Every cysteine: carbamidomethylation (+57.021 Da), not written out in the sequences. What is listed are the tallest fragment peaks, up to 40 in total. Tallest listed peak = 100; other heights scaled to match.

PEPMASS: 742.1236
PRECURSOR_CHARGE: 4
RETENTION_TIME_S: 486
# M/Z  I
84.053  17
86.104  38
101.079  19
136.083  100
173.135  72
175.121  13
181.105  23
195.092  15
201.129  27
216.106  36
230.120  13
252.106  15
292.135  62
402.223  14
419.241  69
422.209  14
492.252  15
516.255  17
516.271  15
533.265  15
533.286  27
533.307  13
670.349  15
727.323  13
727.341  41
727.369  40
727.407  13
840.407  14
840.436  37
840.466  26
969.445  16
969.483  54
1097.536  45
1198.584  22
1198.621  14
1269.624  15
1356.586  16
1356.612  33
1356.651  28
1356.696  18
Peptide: TVYQLNQSAYSQLLSATQELGHNPFR
Chance of being right: 0.90
Also possible: none in contention
PTMs: none; Elemental formula: C131H201N37O42; Mass error: -2.6 ppm; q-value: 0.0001; Order not shown by the fragments: T1-Q4, L5-L14, P24-F25
Peak labels: 419.241 is y3, 969.483 is y8, 1097.536 is y9, 727.369 is y6, 840.436 is y7, 1356.651 is y12, 533.286 is y4, 1198.584 is y10, 516.255 is y4-NH3, 670.349 is y5, 492.252 is b4, 1269.624 is y11, 175.121 is y1

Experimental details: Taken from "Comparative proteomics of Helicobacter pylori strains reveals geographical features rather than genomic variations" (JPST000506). Enzymatic digestion was performed using trypsin.